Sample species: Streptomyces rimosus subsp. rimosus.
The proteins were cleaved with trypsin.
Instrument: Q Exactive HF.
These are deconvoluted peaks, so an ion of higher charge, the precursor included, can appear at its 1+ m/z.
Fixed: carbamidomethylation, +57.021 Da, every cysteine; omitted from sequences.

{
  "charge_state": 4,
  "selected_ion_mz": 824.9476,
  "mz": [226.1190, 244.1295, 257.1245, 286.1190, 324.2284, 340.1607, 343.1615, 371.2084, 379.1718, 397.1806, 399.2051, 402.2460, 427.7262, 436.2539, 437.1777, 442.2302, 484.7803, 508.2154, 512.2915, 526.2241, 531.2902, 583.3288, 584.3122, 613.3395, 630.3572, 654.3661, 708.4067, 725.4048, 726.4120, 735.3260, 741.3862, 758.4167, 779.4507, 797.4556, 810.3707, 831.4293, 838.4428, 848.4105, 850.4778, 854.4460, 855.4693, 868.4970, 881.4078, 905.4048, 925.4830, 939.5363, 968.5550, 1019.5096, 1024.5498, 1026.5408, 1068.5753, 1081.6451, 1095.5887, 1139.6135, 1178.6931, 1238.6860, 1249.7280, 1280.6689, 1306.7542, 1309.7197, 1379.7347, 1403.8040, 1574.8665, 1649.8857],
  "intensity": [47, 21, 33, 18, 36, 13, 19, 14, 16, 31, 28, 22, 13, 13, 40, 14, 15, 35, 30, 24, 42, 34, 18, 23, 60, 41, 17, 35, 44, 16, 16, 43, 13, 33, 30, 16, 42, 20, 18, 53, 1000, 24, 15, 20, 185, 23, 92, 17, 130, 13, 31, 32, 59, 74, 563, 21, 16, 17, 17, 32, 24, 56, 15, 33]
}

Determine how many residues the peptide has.
Peptide length = 34 residues.

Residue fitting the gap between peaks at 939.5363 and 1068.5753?
The gap amounts to 129.0390; the matching residue is glutamate (E) at residue mass 129.0426.

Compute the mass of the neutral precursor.
It comes to 3295.761 Da, via (m/z − 1.00728) × 4.

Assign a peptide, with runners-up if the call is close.
1. LTPGMLLAAAEAVAGQVEGGGPGAPLLPQVENLR (prob. 99%)

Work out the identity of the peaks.
y7 = 855.4693, y10 = 1178.6931, y8 = 968.5550, b12 = 1139.6135, y5 = 630.3572, y13 = 1403.8040, internal PQ = 226.1190, y6 = 758.4167, y7-NH3 = 838.4428, y4 = 531.2902, internal PLL = 324.2284, internal PGMLLA = 583.3288, internal AGQ = 257.1245, b8 = 797.4556, b14 = 1309.7197, y9 = 1081.6451, b11 = 1068.5753, internal PGMLL = 512.2915, internal PGML = 399.2051, b9 = 868.4970, b10 = 939.5363, b6 = 613.3395, y3 = 402.2460, b13 = 1238.6860, internal VEN = 343.1615, b7-H2O = 708.4067, y12 = 1306.7542, y11 = 1249.7280, y6-NH3 = 741.3862, y16 = 1574.8665, y8++ = 484.7803, internal PGAPL = 436.2539, b8-H2O = 779.4507